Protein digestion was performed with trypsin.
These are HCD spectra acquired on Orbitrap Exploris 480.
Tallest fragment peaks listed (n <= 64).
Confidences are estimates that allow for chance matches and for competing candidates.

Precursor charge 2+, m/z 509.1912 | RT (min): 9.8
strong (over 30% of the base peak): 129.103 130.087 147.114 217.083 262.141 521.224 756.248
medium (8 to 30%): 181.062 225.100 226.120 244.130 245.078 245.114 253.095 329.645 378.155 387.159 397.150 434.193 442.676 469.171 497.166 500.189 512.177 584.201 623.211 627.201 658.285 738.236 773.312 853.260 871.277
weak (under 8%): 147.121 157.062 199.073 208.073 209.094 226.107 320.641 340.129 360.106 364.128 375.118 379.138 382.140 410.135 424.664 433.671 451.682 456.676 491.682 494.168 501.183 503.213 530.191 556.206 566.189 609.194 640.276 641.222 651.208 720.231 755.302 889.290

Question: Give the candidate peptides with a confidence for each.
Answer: DEDHSGDDK
Confidence: 99%
Alternatives: none

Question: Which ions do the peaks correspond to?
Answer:
| m/z | ion |
|---|---|
| 129.103 | y1-H2O+ |
| 130.087 | y1-NH3+ |
| 147.114 | y1+ |
| 217.083 | a2+ |
| 225.100 | HS internal |
| 244.130 | y2-H2O+ |
| 245.078 | b2+ |
| 245.114 | y2-NH3+ |
| 253.095 | DH internal |
| 262.141 | y2+ |
| 320.641 | y6-H2O++ |
| 329.645 | y6++ |
| 340.129 | DHS internal |
| 360.106 | b3+ |
| 364.128 | EDH-H2O internal |
| 375.118 | SGDD internal |
| 378.155 | y7-H2O++ |
| 382.140 | EDH internal |
| 387.159 | y7++ |
| 397.150 | DHSG internal |
| 434.193 | y4+ |
| 442.676 | y8-H2O++ |
| 451.682 | y8++ |
| 469.171 | a4+ |
| 497.166 | b4+ |
| 500.189 | precursor-H2O++ |
| 503.213 | y5-H2O+ |
| 521.224 | y5+ |
| 556.206 | a5+ |
| 566.189 | b5-H2O+ |
| 584.201 | b5+ |
| 623.211 | b6-H2O+ |
| 640.276 | y6-H2O+ |
| 641.222 | b6+ |
| 658.285 | y6+ |
| 738.236 | b7-H2O+ |
| 755.302 | y7-H2O+ |
| 756.248 | b7+ |
| 773.312 | y7+ |
| 853.260 | b8-H2O+ |
| 871.277 | b8+ |